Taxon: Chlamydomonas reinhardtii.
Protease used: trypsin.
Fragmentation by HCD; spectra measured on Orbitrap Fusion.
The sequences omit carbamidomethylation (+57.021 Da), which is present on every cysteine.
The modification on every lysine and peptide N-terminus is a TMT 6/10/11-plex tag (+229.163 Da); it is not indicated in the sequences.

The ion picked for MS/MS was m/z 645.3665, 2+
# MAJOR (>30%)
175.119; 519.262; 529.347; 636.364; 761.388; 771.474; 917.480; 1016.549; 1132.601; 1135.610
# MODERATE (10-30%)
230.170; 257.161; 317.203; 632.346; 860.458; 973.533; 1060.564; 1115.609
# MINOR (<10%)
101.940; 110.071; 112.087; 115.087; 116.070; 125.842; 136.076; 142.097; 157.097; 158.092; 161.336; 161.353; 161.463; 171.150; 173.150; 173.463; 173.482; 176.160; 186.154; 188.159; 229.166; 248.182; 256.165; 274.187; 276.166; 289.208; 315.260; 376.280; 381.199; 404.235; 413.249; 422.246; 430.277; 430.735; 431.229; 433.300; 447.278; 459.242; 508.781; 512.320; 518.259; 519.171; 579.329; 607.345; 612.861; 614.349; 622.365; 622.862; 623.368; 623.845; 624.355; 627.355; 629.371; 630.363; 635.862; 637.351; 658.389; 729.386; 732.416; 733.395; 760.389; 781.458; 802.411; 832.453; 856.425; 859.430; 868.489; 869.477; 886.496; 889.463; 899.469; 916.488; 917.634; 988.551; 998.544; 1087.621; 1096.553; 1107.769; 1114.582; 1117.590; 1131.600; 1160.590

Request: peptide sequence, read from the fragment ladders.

The precursor sits at m/z 645.3665 with charge 2+, so the neutral mass is 1288.718 Da.

y series, C-terminal residue first, counted from water plus a proton (19.018):
y1 175.119: +156.101 = R
y2 274.187: +99.068 = V
y ion 430.277: +156.090 = a gap (could be R, or G + V, in either order)
y ion 529.347: +99.070 = V
y ion 658.389: +129.042 = E
y ion 771.474: +113.085 = L/I
y ion 886.496: +115.022 = D
y ion 973.533: +87.037 = S
MH+ minus the last y ion: 316.19 = S with the terminal +229.16

Here is the b series, read from the N-terminus and starting from a proton (1.007):
b1 317.203: +316.196 = S with the terminal +229.16
b2 404.235: +87.032 = S
b3 519.262: +115.027 = D
b4 632.346: +113.084 = L/I
b5 761.388: +129.042 = E
b6 860.458: +99.070 = V
b7 917.480: +57.022 = G
b8 1016.549: +99.069 = V
b9 1115.609: +99.060 = V
Going from the last b ion to the whole peptide (MH+ minus water): 156.11 = R

Peptide match SSDLEVGVVR; calc. mass 1288.719 Da. Telling L from I takes more than these masses.

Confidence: confident
Fragment assignments:
m/z 112.087: imm R-NH3
m/z 157.097: VG internal
m/z 158.092: y1-NH3+
m/z 175.119: y1+
m/z 230.170: tag ion
m/z 256.165: VGV internal
m/z 257.161: y2-NH3+
m/z 274.187: y2+
m/z 289.208: a1+
m/z 317.203: b1+
m/z 404.235: b2+
m/z 413.249: y4-NH3+
m/z 430.277: y4+
m/z 512.320: y5-NH3+
m/z 519.262: b3+
m/z 529.347: y5+
m/z 632.346: b4+
m/z 636.364: parent-H2O++
m/z 658.389: y6+
m/z 733.395: a5+
m/z 761.388: b5+
m/z 771.474: y7+
m/z 860.458: b6+
m/z 868.489: y8-H2O+
m/z 869.477: y8-NH3+
m/z 886.496: y8+
m/z 899.469: b7-H2O+
m/z 917.480: b7+
m/z 973.533: y9+
m/z 988.551: a8+
m/z 998.544: b8-H2O+
m/z 1016.549: b8+
m/z 1087.621: a9+
m/z 1115.609: b9+